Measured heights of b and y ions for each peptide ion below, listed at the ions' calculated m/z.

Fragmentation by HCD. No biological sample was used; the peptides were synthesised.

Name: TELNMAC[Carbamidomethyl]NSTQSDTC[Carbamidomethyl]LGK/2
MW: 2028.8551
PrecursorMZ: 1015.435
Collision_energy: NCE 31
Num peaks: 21
147.113 8 y1
204.134 48 y2
231.098 100 b2
317.218 26 y3
344.182 26 b3
458.225 34 b4
477.249 31 y4
578.297 47 y5
589.265 21 b5
660.302 8 b6
693.324 21 y6
780.356 60 y7
820.333 2 b7
908.414 23 y8
1009.462 32 y9
1096.494 41 y10
1210.537 34 y11
1370.568 49 y12
1441.605 44 y13
1572.645 12 y14
1686.688 5 y15

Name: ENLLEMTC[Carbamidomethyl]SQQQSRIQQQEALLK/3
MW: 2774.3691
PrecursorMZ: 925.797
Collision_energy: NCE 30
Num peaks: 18
147.113 11 y1
244.093 100 b2
260.197 19 y2
357.177 93 b3
373.281 13 y3
444.318 10 y4
470.261 10 b4
573.361 7 y5
599.304 8 b5
657.380 14 y11^2
701.419 6 y6
730.344 8 b6
785.439 9 y13^2
892.984 16 y15^2
973.000 24 y16^2
1023.523 39 y17^2
1089.044 28 y18^2
1210.107 16 y20^2

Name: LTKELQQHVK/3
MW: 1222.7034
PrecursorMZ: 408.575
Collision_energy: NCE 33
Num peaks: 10
147.113 53 y1
215.139 23 b2
246.181 44 y2
383.240 34 y3
505.293 59 y8^2
511.299 17 y4
555.817 70 y9^2
639.357 33 y5
752.441 49 y6
881.484 100 y7

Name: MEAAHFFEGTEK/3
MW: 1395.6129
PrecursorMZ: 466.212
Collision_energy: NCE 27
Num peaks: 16
147.113 39 y1
261.090 20 b2
270.615 2 b5^2
276.155 7 y2
332.127 2 b3
344.150 3 b6^2
434.225 13 y4
497.735 58 y8^2
533.254 19 y9^2
540.224 6 b5
563.267 15 y5
568.772 85 y10^2
633.293 100 y11^2
710.336 32 y6
857.404 37 y7
994.463 6 y8

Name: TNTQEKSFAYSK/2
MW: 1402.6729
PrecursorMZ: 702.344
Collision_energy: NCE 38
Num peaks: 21
147.113 46 y1
216.098 82 b2
234.145 100 y2
317.146 21 b3
397.208 38 y3
445.204 6 b4
468.245 24 y4
574.247 8 b5
594.798 8 y10^2
615.314 16 y5
651.820 3 y11^2
702.342 50 b6
702.346 50 y6
789.374 5 b7
830.441 24 y7
936.442 3 b8
959.483 24 y8
1007.479 5 b9
1087.542 7 y9
1170.543 5 b10
1188.589 11 y10

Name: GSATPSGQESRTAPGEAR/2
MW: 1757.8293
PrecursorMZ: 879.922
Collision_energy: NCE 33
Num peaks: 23
145.061 1 b2
175.119 28 y1
216.098 2 b3
246.156 100 y2
317.146 14 b4
472.749 15 y9^2
501.230 1 b6
529.273 24 y5
580.271 2 b12^2
600.310 11 y6
601.300 2 y11^2
629.810 2 y12^2
701.358 12 y7
721.853 27 y14^2
772.377 7 y15^2
792.866 2 b17^2
807.895 5 y16^2
815.353 5 b9
944.491 13 y9
1058.486 7 b11
1230.571 15 b13
1513.688 29 b16
1584.725 5 b17

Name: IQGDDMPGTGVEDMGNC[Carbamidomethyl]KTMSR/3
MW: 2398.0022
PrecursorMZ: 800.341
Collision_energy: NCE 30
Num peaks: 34
175.119 4 y1
242.150 24 b2
262.151 4 y2
299.171 3 b3
393.191 4 y3
414.198 2 b4
477.218 2 y8^2
494.239 6 y4
529.225 2 b5
542.738 4 y9^2
600.252 3 y10^2
622.334 3 y5
660.266 1 b6
664.773 3 y11^2
714.307 2 y12^2
742.818 6 y13^2
757.319 7 b7
782.365 6 y6
793.342 5 y14^2
821.853 10 y15^2
870.379 100 y16^2
896.408 3 y7
935.899 13 y17^2
953.429 10 y8
993.413 5 y18^2
1050.926 2 y19^2
1079.437 23 y20^2
1084.470 10 y9
1199.497 8 y10
1328.539 10 y11
1427.608 2 y12
1484.629 5 y13
1642.698 2 y15
1739.751 5 y16

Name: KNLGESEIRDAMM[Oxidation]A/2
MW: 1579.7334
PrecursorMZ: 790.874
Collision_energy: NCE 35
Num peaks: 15
237.090 52 y2
243.145 100 b2
356.229 49 b3
542.293 15 b5
571.794 26 b10^2
672.832 17 b12^2
746.350 20 b13^2
758.368 17 b7
823.380 41 y7
1039.455 47 y9
1142.580 18 b10
1168.497 19 y10
1225.519 72 y11
1338.603 23 y12
1452.646 16 y13

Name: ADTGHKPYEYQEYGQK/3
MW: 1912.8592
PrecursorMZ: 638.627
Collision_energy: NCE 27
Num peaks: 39
147.113 31 y1
187.071 57 b2
275.171 9 y2
288.119 14 b3
332.193 37 y3
354.177 3 b7^2
376.682 7 y6^2
435.709 12 b8^2
458.214 27 y7^2
482.199 22 b5
495.256 67 y4
500.230 39 b9^2
522.735 1 y8^2
581.762 40 b10^2
604.267 2 y9^2
610.294 26 b6
624.299 100 y5
645.791 28 b11^2
652.793 25 y10^2
710.312 37 b12^2
716.841 39 y11^2
752.357 72 y6
785.370 25 y12^2
791.844 16 b13^2
813.881 49 y13^2
820.355 13 b14^2
864.405 73 y14^2
870.410 8 b8
884.384 11 b15^2
915.421 67 y7
921.918 14 y15^2
999.453 20 b9
1044.463 25 y8
1162.516 10 b10
1207.527 6 y9
1290.575 2 b11
1304.579 39 y10
1419.618 2 b12
1432.674 2 y11